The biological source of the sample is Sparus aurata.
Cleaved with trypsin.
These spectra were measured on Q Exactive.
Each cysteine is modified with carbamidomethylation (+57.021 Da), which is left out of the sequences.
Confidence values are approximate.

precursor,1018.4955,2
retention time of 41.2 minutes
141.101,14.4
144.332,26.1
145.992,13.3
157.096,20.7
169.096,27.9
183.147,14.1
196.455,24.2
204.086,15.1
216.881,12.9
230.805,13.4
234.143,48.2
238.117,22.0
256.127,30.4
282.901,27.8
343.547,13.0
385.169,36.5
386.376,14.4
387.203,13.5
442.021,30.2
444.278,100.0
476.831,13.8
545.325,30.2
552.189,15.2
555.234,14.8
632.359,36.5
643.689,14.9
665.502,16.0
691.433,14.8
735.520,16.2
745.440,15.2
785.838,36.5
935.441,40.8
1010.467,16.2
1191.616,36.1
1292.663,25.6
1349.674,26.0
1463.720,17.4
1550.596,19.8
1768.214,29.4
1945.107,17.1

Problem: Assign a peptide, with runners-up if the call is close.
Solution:
  SPAESTNGTGSSSQLSTPISK | 0.99

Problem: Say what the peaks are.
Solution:
141.101,PA-CO internal
157.096,a2+
169.096,PA internal
234.143,y2+
238.117,b3-H2O+
256.127,b3+
385.169,b4+
444.278,y4+
545.325,y5+
555.234,b6-H2O+
632.359,y6+
745.440,y7+
1191.616,y12+
1292.663,y13+
1349.674,y14+
1463.720,y15+

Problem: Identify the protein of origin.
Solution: Doublecortin domain-containing protein (dcx, A0A671YP67), residues 369 to 389.

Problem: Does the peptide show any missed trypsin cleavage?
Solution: The peptide contains none.